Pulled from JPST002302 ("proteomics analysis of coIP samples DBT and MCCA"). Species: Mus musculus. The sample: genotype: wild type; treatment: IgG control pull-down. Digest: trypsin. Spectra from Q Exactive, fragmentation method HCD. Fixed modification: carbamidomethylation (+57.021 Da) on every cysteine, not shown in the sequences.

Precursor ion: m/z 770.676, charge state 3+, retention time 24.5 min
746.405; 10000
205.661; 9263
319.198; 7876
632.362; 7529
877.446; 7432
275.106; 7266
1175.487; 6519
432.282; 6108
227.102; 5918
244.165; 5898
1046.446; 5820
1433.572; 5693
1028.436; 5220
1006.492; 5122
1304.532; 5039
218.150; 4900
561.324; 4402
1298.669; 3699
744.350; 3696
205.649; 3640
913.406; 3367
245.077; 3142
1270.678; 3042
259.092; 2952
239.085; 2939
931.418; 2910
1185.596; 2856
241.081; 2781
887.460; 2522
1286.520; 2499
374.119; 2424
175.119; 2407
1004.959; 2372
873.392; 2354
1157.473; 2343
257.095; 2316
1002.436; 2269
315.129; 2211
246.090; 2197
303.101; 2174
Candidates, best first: {"(+26)-EM(ox)TERLEDEEEMNAELTAK": "40%"}
Matched peaks: 746.405 y7; 319.198 y3; 632.362 y6; 877.446 y8; 275.106 a2; 1175.487 b9; 432.282 y4; 1046.446 b8; 1433.572 b11; 1028.436 b8-H2O; 1006.492 y9; 1304.532 b10; 218.150 y2; 561.324 y5; 913.406 b7-H2O; 245.077 internal ED; 259.092 internal EE; 931.418 b7; 241.081 internal EE-H2O; 1286.520 b10-H2O; 374.119 internal EDE; 1157.473 b9-H2O; 315.129 internal NAE; 246.090 internal MN; 303.101 b2